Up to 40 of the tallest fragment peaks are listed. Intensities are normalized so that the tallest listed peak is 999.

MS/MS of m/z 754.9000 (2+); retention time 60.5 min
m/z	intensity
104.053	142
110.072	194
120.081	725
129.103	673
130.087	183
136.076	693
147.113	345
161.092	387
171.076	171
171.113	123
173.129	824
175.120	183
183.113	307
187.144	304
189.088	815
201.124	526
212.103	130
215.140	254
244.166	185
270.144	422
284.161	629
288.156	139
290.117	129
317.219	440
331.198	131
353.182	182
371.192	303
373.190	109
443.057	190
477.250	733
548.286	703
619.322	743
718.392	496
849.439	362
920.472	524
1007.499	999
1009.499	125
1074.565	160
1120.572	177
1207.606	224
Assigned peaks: [(147.11, "y1 +K"), (317.22, "y3 +GL"), (477.25, "y4 +C[Carbamidomethyl]"), (548.29, "y5 +A"), (619.32, "y6 +A"), (718.39, "y7 +V"), (849.44, "y8 +M"), (920.47, "y9 +A"), (1007.50, "y10 +S"), (1120.57, "y11 +L"), (1207.61, "y12 +S"), (189.09, "b2 +TS"), (129.10, "y1-H2O"), (130.09, "y1-NH3"), (171.08, "b2-H2O"), (284.16, "b3-H2O"), (371.19, "b4-H2O"), (161.09, "a2"), (171.11, "internal VA"), (173.13, "internal SI-CO"), (183.11, "internal SI-H2O"), (201.12, "internal SI"), (270.14, "internal SIS-H2O"), (288.16, "internal SIS"), (290.12, "internal SAM"), (373.19, "internal AMVA"), (104.05, "imm M")]
Shortlist:
1. TSISLSAMVAAC[Carbamidomethyl]GLK	almost certain, 99%
Elemental formula: C63H113N17O21S2
Calculated mass: 1507.7738 Da
Precursor mass error: +7.7 ppm
Cleavages seen: 12 of 14
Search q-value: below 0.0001
Protein: thymidine phosphorylase (FUT82_12420, A0AAE6IV10)
Position in protein: 91-105
Measured neutral mass: 1507.785 Da
Order not shown by the fragments: T1-S2, G13-L14

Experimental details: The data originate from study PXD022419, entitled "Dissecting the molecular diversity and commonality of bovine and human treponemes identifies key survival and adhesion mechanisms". Protein cleavage by trypsin. The experiment used Q Exactive as its mass spectrometer.